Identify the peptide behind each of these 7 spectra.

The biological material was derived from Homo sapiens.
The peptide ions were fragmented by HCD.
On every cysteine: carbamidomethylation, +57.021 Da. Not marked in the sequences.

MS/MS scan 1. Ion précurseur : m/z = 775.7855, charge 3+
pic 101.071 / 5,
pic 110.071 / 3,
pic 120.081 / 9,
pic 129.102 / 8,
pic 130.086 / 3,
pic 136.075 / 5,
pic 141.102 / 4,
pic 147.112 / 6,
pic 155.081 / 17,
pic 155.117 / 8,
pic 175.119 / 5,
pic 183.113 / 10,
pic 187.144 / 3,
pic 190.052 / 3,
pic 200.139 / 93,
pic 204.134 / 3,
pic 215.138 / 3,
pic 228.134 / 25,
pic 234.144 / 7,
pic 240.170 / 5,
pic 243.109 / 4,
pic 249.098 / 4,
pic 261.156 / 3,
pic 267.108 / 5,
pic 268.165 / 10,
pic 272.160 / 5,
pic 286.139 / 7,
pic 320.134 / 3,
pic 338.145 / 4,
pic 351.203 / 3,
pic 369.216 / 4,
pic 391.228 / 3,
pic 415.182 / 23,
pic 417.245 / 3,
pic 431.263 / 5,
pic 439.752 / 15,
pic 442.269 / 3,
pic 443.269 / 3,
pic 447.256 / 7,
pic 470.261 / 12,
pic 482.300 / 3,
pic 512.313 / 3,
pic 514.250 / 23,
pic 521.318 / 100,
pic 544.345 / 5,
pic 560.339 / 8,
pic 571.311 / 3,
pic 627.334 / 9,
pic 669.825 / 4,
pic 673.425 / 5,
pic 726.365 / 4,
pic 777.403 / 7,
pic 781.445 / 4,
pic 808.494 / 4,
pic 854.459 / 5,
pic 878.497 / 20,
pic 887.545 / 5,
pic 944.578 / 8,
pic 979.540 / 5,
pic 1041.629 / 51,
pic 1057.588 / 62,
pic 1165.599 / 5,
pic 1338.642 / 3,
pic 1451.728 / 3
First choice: (ac)-DNGIIKAFRNIPGITLLNVSK
Reliability: 90%
Molecular formula: C105H177N29O30; Precursor mass error: +5.6 ppm
Fragment annotation:
mz,ion
120.08,imm F
129.10,y1-H2O
130.09,y1-NH3
147.11,y1
155.08,internal-PG
187.14,internal-IT-CO
200.14,internal-KA
215.14,internal-IT
228.13,internal-NI
234.14,y2
268.17,internal-IPG
272.16,y5-NH3²⁺
369.22,internal-PGIT
447.26,y4
482.30,internal-PGITL
512.31,y10-H2O²⁺
521.32,y10²⁺
560.34,y5
673.43,y6
944.58,y9
1041.63,y10

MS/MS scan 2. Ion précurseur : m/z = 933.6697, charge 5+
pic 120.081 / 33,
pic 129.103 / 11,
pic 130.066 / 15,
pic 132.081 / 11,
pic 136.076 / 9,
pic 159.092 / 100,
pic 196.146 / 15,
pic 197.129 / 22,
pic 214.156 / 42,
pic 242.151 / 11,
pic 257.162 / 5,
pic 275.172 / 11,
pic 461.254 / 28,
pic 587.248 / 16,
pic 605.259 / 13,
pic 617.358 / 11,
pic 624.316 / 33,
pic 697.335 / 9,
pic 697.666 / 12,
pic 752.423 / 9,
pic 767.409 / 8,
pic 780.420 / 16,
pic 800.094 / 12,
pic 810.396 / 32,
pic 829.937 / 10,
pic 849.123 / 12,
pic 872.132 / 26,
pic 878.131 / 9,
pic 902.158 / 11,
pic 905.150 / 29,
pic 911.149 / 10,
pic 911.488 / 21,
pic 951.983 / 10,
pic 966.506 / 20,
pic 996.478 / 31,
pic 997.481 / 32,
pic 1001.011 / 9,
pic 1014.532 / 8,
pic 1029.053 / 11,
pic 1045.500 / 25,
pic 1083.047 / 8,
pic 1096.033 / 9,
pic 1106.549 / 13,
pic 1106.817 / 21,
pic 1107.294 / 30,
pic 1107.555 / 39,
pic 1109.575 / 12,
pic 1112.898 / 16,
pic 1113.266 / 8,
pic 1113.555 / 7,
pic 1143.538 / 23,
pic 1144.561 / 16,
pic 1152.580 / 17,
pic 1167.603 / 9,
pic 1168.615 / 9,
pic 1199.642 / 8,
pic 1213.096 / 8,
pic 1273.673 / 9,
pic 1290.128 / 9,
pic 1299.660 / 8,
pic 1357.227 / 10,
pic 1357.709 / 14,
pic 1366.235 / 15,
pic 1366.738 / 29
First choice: RQLPAWFDQAKFGIFIHWGVFSVPSFGSEWFWWYWQK
Reliability: 90%
Molecular formula: C236H303N53O49; Precursor mass error: +5.9 ppm
Fragment annotation:
mz,ion
120.08,imm F
129.10,y1-H2O
136.08,imm Y
159.09,imm W
197.13,internal-VP
214.16,internal-QL-CO
242.15,internal-QL
257.16,y2-H2O
275.17,y2
461.25,y3
605.26,internal-PSFGSE
624.32,y4
752.42,b6
800.09,b20³⁺
810.40,y5
829.94,b14²⁺
849.12,b21³⁺
878.13,b22³⁺
911.15,b23³⁺
911.49,b23³⁺+i
996.48,y6
997.48,b8-NH3
1014.53,b8
1143.54,y7
1199.64,b20²⁺
1357.23,b23-H2O²⁺
1357.71,b23-NH3²⁺
1366.24,b23²⁺
1366.74,b23²⁺+i

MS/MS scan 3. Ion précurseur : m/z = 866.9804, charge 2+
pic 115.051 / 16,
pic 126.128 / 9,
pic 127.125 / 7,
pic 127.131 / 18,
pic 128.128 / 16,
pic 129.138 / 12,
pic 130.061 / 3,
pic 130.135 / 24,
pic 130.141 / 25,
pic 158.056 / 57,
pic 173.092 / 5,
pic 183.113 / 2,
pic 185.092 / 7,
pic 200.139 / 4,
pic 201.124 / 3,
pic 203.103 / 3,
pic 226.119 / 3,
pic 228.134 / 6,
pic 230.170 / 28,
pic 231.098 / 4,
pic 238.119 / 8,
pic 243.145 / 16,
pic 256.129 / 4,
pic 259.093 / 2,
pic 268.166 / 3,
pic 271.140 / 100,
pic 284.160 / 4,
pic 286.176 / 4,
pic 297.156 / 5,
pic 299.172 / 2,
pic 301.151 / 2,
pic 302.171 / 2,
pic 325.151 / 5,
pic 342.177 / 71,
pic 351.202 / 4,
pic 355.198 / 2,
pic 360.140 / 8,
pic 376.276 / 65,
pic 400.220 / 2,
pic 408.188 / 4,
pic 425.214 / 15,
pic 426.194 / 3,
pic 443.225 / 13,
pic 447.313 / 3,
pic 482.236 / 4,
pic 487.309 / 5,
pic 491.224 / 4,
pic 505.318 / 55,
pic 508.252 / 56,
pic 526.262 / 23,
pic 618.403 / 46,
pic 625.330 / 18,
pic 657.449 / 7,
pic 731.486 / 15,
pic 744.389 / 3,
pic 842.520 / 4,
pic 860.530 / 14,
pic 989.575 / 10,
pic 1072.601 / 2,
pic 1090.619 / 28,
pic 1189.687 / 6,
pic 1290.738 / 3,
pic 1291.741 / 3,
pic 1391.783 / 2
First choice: NKVTTVTEKLIEETK
Reliability: 90%
Molecular formula: C75H133N19O27; Precursor mass error: -9.0 ppm
Fragment annotation:
mz,ion
226.12,b2-NH3
243.15,b2
842.52,y7-H2O
860.53,y7
989.58,y8
1072.60,y9-H2O
1090.62,y9
1189.69,y10
1290.74,y11
1291.74,y11+i
1391.78,y12

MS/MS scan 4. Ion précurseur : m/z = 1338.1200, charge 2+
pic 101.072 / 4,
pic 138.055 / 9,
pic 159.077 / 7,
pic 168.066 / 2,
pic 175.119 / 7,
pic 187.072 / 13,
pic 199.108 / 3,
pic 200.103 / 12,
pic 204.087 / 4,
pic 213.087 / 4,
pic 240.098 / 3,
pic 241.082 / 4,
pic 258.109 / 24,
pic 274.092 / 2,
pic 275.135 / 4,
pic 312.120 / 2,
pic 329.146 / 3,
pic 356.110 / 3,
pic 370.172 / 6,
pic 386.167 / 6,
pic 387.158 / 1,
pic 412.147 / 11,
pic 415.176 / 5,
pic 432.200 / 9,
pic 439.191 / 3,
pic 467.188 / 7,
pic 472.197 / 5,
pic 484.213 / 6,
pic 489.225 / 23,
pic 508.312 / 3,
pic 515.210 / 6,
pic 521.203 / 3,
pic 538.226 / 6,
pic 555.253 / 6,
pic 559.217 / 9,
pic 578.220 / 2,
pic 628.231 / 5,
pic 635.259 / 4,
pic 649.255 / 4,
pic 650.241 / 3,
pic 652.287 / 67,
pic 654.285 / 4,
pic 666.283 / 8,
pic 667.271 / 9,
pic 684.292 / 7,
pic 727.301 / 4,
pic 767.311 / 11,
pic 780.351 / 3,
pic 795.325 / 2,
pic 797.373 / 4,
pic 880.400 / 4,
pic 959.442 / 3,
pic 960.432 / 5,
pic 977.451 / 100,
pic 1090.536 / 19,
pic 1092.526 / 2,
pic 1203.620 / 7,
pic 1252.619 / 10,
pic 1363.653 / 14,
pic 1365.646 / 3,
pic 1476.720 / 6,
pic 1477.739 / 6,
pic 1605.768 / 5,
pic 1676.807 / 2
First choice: DAAQEPTGNNAEICLLPLDYGPCR as its M+1 isotope
Reliability: 90%
Molecular formula: C112H176N32O40S2
Fragment annotation:
mz,ion
101.07,imm Q
159.08,a2
175.12,y1
187.07,b2
199.11,internal-PT
200.10,internal-AQ
240.10,b3-H2O
258.11,b3
329.15,internal-AQE
370.17,internal-PTGN
386.17,b4
415.18,y3-NH3
432.20,y3
472.20,y4-NH3
484.21,internal-PTGNN
489.23,y4
515.21,b5
555.25,internal-PTGNNA
635.26,y5-NH3
652.29,y5
767.31,y6
880.40,y7
959.44,y8-H2O
960.43,y8-NH3
977.45,y8
1090.54,y9
1203.62,y10
1363.65,y11
1476.72,y12
1605.77,y13
1676.81,y14

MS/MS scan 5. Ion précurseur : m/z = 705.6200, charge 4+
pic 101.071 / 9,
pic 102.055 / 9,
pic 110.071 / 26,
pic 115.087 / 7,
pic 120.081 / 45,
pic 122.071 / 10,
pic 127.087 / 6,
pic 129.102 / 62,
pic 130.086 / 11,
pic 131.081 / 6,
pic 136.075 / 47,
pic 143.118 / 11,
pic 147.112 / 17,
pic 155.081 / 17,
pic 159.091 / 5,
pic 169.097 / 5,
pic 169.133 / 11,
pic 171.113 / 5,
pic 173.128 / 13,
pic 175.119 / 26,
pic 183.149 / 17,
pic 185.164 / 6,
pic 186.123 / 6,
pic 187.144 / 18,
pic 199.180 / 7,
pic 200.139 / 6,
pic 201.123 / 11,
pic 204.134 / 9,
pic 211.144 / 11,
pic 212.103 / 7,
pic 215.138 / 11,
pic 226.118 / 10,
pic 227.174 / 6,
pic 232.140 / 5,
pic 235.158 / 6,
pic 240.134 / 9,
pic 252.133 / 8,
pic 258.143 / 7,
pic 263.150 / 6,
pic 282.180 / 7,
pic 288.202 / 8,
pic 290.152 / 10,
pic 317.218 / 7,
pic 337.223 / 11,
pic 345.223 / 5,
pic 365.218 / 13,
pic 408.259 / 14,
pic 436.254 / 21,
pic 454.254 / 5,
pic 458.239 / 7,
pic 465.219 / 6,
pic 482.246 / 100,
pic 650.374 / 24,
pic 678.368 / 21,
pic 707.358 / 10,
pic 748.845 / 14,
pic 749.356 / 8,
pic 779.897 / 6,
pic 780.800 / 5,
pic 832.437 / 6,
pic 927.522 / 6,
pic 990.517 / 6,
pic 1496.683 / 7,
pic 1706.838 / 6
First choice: RGPGNPVPGPLAPLPDYMSEEKLQEK
Reliability: 90%
Molecular formula: C125H199N33O39S; Precursor mass error: +6.6 ppm
Fragment annotation:
mz,ion
101.07,imm Q
102.06,imm E
129.10,y1-H2O
130.09,y1-NH3
136.08,imm Y
147.11,y1
212.10,internal-GPG
252.13,internal-PGP
258.14,y2-H2O
282.18,internal-PLA
290.15,b6²⁺
365.22,internal-PGPL
436.25,internal-PGPLA
454.25,a5
465.22,b5-NH3
482.25,b5
650.37,a7
678.37,b7
748.85,y12²⁺
832.44,b9
990.52,y8
1496.68,y12
1706.84,y14

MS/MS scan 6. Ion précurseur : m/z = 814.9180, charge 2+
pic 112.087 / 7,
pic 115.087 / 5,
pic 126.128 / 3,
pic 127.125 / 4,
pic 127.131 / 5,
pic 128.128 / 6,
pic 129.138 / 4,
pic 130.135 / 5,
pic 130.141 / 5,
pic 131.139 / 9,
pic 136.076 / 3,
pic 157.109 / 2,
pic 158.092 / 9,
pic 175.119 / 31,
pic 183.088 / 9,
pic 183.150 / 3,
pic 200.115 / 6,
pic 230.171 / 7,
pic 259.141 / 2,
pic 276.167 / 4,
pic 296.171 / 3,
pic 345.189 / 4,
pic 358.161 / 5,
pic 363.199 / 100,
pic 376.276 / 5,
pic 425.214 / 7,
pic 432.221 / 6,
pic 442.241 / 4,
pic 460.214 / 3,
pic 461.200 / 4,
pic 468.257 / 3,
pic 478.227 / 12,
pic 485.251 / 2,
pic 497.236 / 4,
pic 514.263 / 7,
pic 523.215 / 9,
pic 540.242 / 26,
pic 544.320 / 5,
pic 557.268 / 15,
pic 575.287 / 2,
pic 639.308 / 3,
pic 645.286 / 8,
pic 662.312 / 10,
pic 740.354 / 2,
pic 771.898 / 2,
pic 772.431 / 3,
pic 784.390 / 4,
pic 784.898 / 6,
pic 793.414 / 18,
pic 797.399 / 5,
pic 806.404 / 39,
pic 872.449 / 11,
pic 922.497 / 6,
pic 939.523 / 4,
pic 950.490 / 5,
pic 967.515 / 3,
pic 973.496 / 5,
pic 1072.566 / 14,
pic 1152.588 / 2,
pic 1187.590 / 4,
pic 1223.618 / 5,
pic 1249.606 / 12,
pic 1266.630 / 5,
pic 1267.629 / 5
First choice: (carb)-RIEDVTPIPSDSTR
Reliability: 99%
Molecular formula: C67H113N21O26; Precursor mass error: +3.0 ppm
Fragment annotation:
mz,ion
112.09,imm R-NH3
157.11,y1-H2O
158.09,y1-NH3
175.12,y1
200.12,b1
259.14,y2-NH3
276.17,y2
296.17,b2-NH3
345.19,y3-H2O
358.16,internal-IED
363.20,y3
425.21,b3-NH3
442.24,b3
460.21,y4-H2O
461.20,y4-NH3
478.23,y4
540.24,b4-NH3
557.27,b4
639.31,b5-NH3
645.29,y6-NH3
662.31,y6
740.35,b6-NH3
806.40,parent-NH3²⁺
872.45,y8
939.52,a8
950.49,b8-NH3
967.52,b8
973.50,y9
1072.57,y10
1187.59,y11
1249.61,b11-NH3
1266.63,b11
1267.63,b11+i

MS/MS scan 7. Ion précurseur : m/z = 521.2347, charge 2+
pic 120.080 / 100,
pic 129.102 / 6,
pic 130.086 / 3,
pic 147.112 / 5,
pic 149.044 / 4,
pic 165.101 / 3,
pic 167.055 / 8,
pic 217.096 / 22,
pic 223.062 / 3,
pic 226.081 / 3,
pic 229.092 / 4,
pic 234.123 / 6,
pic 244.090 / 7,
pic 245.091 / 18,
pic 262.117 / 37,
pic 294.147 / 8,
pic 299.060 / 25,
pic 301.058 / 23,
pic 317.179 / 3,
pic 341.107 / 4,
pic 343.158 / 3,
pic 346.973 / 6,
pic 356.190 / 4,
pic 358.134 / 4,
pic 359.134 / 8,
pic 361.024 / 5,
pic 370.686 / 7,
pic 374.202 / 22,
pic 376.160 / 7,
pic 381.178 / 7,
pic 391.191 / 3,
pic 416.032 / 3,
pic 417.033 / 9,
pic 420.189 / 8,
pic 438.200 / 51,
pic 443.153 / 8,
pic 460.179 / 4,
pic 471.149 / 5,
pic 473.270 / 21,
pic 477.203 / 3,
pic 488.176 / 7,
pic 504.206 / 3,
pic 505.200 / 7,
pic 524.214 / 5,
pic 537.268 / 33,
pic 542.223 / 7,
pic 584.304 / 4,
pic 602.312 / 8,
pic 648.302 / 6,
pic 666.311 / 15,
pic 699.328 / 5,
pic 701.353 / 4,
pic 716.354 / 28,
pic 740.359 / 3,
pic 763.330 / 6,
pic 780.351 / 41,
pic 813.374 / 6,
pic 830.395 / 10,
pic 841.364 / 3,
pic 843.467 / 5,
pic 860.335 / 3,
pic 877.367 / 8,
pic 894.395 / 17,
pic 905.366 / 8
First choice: FNNEVGSM(ox)K
Reliability: 99%
Molecular formula: C43H68N12O16S; Precursor mass error: -4.7 ppm
Fragment annotation:
mz,ion
120.08,imm F
129.10,y1-H2O
130.09,y1-NH3
147.11,y1
226.08,internal-NE-H2O
229.09,internal-NN
234.12,a2
244.09,internal-NE
245.09,b2-NH3
262.12,b2
294.15,y2
317.18,y3-CH4SO
343.16,internal-NEV
358.13,internal-NNE
359.13,b3-NH3
374.20,y4-CH4SO
376.16,b3
381.18,y3
420.19,y4-H2O
438.20,y4
473.27,y5-CH4SO
477.20,a4
488.18,b4-NH3
505.20,b4
537.27,y5
602.31,y6-CH4SO
648.30,y6-H2O
666.31,y6
716.35,y7-CH4SO
763.33,y7-NH3
780.35,y7
830.40,y8-CH4SO
894.40,y8